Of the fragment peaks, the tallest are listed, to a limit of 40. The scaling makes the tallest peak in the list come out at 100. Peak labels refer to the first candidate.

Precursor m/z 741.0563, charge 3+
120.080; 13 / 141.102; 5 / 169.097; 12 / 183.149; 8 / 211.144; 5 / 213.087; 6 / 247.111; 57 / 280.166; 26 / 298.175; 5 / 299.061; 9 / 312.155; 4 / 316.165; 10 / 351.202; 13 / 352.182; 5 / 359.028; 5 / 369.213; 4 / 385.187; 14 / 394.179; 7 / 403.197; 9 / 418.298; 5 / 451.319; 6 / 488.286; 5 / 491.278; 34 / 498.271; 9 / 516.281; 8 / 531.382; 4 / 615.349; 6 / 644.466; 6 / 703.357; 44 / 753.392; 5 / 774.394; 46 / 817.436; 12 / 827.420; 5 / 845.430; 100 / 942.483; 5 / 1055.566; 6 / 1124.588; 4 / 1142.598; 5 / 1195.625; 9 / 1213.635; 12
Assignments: 120.080 [Imm-F], 141.102 [internal AP-CO], 169.097 [internal AP], 183.149 [internal PL-CO], 211.144 [internal PL], 213.087 [internal PD], 247.111 [y2], 280.166 [internal PLS-H2O], 298.175 [internal PLS], 316.165 [internal PAF], 369.213 [internal APLS], 394.179 [y3], 403.197 [internal PAFS], 491.278 [b2], 516.281 [internal PAFSL], 615.349 [internal PAFSLV], 703.357 [b4], 774.394 [b5], 817.436 [a6], 827.420 [b6-H2O], 845.430 [b6], 942.483 [b7], 1055.566 [b8], 1124.588 [b9-H2O], 1142.598 [b9], 1195.625 [b10-H2O], 1213.635 [b10]
Likeliest peptide: (tmtpro)-GEPDAAPLSAPAFSLVFPM (99%)
PTMs: a TMTpro tag on the N-terminus
Elemental formula: C97[13C]7H158N20[15N]2O29S
Precursor error: +0.4 ppm
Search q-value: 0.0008
From protein: Stalled ribosome sensor GCN1 (Gcn1, E9PVA8)
Protein positions: 966-984
Species: Mus musculus
Peptide ends: one end was not made by the enzyme

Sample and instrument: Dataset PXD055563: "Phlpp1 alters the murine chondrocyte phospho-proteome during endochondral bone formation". The sample material stems from Mus musculus. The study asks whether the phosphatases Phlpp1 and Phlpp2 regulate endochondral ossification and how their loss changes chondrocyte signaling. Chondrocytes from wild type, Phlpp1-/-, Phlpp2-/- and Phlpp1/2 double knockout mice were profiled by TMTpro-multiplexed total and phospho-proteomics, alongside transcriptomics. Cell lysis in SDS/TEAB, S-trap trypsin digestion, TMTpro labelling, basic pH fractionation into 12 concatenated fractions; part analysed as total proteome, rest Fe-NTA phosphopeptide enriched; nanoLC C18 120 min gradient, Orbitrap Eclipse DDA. Recorded for this sample: material: chondrocytes; extract: total protein (unenriched); fraction: 09. The digesting enzyme was trypsin.